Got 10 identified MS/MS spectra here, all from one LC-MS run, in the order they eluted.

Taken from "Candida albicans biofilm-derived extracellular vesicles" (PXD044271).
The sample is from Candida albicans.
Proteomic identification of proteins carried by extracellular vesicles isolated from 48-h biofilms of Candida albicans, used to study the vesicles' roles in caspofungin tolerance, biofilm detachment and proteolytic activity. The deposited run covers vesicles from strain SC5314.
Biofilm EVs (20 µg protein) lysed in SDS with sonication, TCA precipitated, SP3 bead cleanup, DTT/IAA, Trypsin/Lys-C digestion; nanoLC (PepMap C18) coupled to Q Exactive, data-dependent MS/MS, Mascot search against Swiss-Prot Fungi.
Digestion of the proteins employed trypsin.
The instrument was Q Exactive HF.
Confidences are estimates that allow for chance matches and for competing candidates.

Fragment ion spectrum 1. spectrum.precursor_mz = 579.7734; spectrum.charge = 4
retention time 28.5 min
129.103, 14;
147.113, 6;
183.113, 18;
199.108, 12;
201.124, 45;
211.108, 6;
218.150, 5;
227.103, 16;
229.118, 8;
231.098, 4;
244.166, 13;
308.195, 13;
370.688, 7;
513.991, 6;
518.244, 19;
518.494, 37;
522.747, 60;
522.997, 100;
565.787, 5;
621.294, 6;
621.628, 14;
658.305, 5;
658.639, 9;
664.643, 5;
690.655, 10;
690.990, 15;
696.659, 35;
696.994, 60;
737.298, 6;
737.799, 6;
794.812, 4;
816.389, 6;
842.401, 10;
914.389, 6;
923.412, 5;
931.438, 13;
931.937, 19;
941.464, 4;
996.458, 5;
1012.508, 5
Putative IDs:
#1 EVPETEEEDKAAEEDDKKPK: fairly confident, 90%
Modifications: none
Cleavages seen: 7 of 19
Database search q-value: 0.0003
Observed mass: 2315.064 Da
Explained peaks:
y(18)++++ isotope 522.997
y(18)+++ isotope 696.994
y(18)++++ 522.747
a(2) 201.124
y(18)+++ 696.659
y(16)++ isotope 931.937
y(16)+++ isotope 621.628
y(1)-H2O 129.103
y(16)++ 931.438
y(2) 244.166
y(5)++ 308.195
b(2) 229.118
b(2)-H2O 211.108
y(16)+++ 621.294
y(1) 147.113
y(14)++ 816.389
y(10)++ 565.787

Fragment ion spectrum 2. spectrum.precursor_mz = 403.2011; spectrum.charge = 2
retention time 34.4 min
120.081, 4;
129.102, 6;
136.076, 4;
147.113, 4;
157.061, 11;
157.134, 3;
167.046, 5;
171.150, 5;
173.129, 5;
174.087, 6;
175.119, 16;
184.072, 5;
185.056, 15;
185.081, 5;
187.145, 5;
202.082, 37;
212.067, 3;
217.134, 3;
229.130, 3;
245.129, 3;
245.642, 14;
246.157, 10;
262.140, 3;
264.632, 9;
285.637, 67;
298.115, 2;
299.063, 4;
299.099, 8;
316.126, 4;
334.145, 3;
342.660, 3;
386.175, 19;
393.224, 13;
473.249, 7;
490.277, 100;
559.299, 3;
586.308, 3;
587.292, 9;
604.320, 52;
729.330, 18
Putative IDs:
#1 SNNPFAR: confident, 99%
Modifications: none
Cleavages seen: 5 of 6
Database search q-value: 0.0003
Observed mass: 804.388 Da
Explained peaks:
y(4) 490.277
y(5) 604.320
b(2) 202.082
y(1) 175.119
b(2)-NH3 185.056
y(4)++ 245.642
y(3) 393.224
y(2) 246.157
y(5)-NH3 587.292
b(3)-NH3 299.099
y(4)-NH3 473.249
a(2) 174.087
b(2)-H2O 184.072
immonium F 120.081
b(3) 316.126
internal-PF-CO 217.134
internal-PF 245.129
y(2)-NH3 229.130
b(3)-H2O 298.115

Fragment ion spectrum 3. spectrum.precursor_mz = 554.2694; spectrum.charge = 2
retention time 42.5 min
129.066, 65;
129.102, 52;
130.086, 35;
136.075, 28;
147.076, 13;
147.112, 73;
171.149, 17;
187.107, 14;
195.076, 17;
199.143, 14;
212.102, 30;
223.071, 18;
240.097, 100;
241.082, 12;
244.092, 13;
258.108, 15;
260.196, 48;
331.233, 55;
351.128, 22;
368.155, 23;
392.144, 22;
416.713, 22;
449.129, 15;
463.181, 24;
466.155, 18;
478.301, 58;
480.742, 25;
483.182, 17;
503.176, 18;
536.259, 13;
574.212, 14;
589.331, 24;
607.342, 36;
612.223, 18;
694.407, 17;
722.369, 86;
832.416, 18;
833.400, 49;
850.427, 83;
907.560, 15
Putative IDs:
#1 EQQDEFAIK: confident, 99%
Modifications: none
Cleavages seen: 7 of 8
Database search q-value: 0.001
Observed mass: 1106.524 Da
Explained peaks:
b(2)-H2O 240.097
y(6) 722.369
y(7) 850.427
y(1) 147.112
y(4) 478.301
y(3) 331.233
y(1)-H2O 129.102
y(7)-NH3 833.400
y(2) 260.196
y(5) 607.342
y(1)-NH3 130.086
y(8)-H2O++ 480.742
internal-DEFA 463.181
y(5)-H2O 589.331
b(3)-H2O 368.155
y(7)-H2O++ 416.713
internal-DEF 392.144
b(5)-H2O 612.223
y(7)-H2O 832.416
b(4)-H2O 483.182
b(2) 258.108
internal-QD 244.092
b(2)-NH3 241.082

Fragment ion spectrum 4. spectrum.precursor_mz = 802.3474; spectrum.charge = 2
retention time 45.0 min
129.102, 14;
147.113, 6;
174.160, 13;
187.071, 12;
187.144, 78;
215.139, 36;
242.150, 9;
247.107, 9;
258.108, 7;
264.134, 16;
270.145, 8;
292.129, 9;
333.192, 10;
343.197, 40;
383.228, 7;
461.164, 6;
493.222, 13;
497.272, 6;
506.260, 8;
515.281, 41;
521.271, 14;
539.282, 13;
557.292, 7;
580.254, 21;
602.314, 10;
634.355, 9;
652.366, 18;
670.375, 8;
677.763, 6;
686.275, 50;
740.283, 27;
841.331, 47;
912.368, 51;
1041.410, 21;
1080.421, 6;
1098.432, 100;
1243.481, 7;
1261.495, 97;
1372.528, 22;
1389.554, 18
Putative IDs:
#1 TLQYGEATC(+57.02)SC(+57.02)WK: confident, 99%
Modifications: carbamidomethylation on C9 and carbamidomethylation on C11
Cleavages seen: 11 of 12
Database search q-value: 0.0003
Observed mass: 1602.680 Da
Explained peaks:
y(9) 1098.432
y(10) 1261.495
a(2) 187.144
y(7) 912.368
y(11)-H2O++ 686.275
y(6) 841.331
b(3) 343.197
b(2) 215.139
y(5) 740.283
y(11)-NH3 1372.528
y(8) 1041.410
y(4) 580.254
y(11) 1389.554
internal-QY-CO 264.134
y(1)-H2O 129.102
y(3) 493.222
internal-GE 187.071
y(2) 333.192
internal-QY 292.129
internal-LQ 242.150
b(4) 506.260
y(10)-H2O 1243.481
internal-GEA 258.108
y(1) 147.113
y(9)-H2O 1080.421

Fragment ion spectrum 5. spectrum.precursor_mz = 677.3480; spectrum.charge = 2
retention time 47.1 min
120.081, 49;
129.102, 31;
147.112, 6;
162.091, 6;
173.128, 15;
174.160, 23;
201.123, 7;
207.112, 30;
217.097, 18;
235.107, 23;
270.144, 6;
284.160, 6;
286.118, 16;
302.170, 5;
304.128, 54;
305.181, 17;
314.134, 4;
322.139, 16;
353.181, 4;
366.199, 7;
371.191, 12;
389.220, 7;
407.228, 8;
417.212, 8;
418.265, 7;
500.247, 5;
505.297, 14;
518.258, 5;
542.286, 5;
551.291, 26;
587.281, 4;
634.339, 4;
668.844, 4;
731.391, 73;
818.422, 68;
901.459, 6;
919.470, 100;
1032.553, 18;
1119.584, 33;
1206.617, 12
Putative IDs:
#1 FSSLTSPESIGTK: confident, 99%
Modifications: none
Cleavages seen: 11 of 12
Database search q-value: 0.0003
Observed mass: 1352.681 Da
Explained peaks:
y(9) 919.470
y(7) 731.391
y(8) 818.422
b(3)-H2O 304.128
immonium F 120.081
y(11) 1119.584
y(1)-H2O 129.102
a(2) 207.112
y(11)-H2O++ 551.291
b(2) 235.107
b(2)-H2O 217.097
y(10) 1032.553
y(3) 305.181
b(3) 322.139
internal-SL-CO 173.128
y(5) 505.297
y(12) 1206.617
b(4)-H2O 417.212
internal-SL 201.123
y(4) 418.265
y(7)++ 366.199
y(1) 147.112
y(9)-H2O 901.459
internal-SLT-H2O 284.160
b(5)-H2O 518.258
internal-SLT 302.170
y(6) 634.339
internal-SPE 314.134

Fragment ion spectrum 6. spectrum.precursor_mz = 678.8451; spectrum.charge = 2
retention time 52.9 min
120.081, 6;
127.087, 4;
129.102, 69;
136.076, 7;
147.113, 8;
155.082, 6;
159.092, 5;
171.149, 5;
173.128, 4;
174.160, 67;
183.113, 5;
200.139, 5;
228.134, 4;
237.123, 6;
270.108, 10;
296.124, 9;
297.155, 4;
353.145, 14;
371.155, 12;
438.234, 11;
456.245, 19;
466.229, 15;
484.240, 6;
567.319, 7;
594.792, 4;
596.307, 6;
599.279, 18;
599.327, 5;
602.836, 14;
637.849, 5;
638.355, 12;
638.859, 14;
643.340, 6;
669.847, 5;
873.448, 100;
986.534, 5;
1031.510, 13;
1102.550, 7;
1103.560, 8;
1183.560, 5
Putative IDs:
#1 GPDTIPQAVEAMK: fairly confident, 90%
Modifications: none
Cleavages seen: 5 of 12
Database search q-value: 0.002
Observed mass: 1355.676 Da
Explained peaks:
y(8) 873.448
y(1)-H2O 129.102
a(5) 456.245
b(5)-H2O 466.229
b(4)-H2O 353.145
b(4) 371.155
b(3) 270.108
y(1) 147.113
b(5) 484.240
b(2) 155.082
internal-PQAVEA 596.307
y(9) 986.534
internal-PQA 297.155
a(2) 127.087

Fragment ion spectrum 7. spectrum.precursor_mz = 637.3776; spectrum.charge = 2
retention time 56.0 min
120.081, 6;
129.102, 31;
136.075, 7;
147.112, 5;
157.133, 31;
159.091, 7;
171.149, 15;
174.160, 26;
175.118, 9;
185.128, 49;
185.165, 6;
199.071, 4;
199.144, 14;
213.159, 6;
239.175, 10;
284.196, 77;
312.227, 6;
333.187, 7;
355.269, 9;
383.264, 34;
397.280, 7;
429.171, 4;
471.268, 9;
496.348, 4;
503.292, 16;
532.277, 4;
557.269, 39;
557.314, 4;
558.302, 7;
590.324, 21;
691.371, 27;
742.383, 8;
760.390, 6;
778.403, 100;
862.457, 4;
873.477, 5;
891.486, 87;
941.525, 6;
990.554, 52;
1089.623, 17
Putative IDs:
#1 AIVVLSTSGLSAR: confident, 99%
Modifications: none
Cleavages seen: 9 of 12
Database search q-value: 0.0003
Observed mass: 1272.741 Da
Explained peaks:
y(8) 778.403
y(9) 891.486
b(3) 284.196
y(10) 990.554
b(2) 185.128
b(4) 383.264
a(2) 157.133
y(7) 691.371
y(6) 590.324
y(11) 1089.623
y(5) 503.292
internal-VV-CO 171.149
internal-VV 199.144
y(1) 175.118
a(4) 355.269
y(3) 333.187
internal-IVV 312.227
internal-IV-CO 185.165
internal-IV 213.159
y(8)-H2O 760.390
y(9)-H2O 873.477
b(5) 496.348

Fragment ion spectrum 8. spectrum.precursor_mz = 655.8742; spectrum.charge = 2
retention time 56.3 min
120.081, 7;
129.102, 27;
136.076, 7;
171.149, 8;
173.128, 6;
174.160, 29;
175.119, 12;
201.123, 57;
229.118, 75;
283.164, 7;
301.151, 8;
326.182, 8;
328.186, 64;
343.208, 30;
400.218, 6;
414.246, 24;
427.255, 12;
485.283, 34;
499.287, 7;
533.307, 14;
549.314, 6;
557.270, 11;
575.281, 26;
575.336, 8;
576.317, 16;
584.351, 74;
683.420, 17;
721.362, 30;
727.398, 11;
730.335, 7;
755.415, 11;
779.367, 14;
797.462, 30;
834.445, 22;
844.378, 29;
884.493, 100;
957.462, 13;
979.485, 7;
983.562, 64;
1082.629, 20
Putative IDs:
#1 DIVVSNVVAAPAR: confident, 99%
Modifications: none
Cleavages seen: 10 of 12
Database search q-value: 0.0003
Observed mass: 1309.734 Da
Explained peaks:
y(9) 884.493
b(2) 229.118
y(6) 584.351
y(10) 983.562
b(3) 328.186
a(2) 201.123
y(5) 485.283
y(8) 797.462
y(3) 343.208
y(4) 414.246
y(11) 1082.629
y(7) 683.420
y(11)-NH3++ 533.307
b(4) 427.255
y(1) 175.119
b(7) 727.398
y(3)-NH3 326.182
internal-VSN 301.151
internal-VVSN 400.218

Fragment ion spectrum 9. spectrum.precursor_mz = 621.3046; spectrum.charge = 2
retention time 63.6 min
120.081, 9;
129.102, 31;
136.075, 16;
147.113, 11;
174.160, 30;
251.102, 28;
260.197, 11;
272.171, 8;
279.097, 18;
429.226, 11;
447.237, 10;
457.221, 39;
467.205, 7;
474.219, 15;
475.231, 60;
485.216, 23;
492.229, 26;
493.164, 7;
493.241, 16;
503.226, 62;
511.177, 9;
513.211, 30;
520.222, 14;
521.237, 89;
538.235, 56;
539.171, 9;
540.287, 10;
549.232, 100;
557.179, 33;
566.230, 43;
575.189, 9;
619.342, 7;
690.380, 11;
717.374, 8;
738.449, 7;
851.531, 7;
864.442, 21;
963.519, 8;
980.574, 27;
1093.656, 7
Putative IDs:
#1 DYVFINVEDK: fairly confident, 90%
Modifications: none
Cleavages seen: 4 of 9
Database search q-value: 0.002
Observed mass: 1240.595 Da
Explained peaks:
y(1)-H2O 129.102
a(2) 251.102
y(7) 864.442
b(2) 279.097
immonium Y 136.075
y(1) 147.113
immonium F 120.081
y(8) 963.519
y(6) 717.374

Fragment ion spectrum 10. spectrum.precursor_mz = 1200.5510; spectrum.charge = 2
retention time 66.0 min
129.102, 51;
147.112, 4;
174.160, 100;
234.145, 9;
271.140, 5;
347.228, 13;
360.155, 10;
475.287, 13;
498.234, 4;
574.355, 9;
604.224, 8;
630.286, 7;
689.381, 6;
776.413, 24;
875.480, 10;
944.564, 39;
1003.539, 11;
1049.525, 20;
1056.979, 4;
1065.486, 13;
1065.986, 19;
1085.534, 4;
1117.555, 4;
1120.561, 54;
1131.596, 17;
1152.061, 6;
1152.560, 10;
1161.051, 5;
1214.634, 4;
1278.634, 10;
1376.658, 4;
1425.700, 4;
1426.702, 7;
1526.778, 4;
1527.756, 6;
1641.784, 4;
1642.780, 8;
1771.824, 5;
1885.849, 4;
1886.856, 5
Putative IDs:
#1 VGNPFDEDTFM(+15.99)GAQVSDVQLSK: confident, 99%
Modifications: oxidation on M11
Cleavages seen: 16 of 21
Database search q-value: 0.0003
Observed mass: 2399.087 Da
Explained peaks:
a(2) 129.102
y(7) 776.413
y(19)++ isotope 1065.986
y(11) 1131.596
y(4) 475.287
y(19)++ 1065.486
y(3) 347.228
y(9) 1003.539
internal-PFD 360.155
y(8) 875.480
y(12) 1278.634
y(2) 234.145
y(5) 574.355
internal-PFDED 604.224
b(6) 630.286
y(13) isotope 1426.702
y(6) 689.381
y(17) isotope 1886.856
b(3) 271.140
y(12)-CH4SO 1214.634
y(1) 147.112
y(13) 1425.700
b(5)-NH3 498.234
y(19)-NH3++ 1056.979
y(15) 1641.784
y(17) 1885.849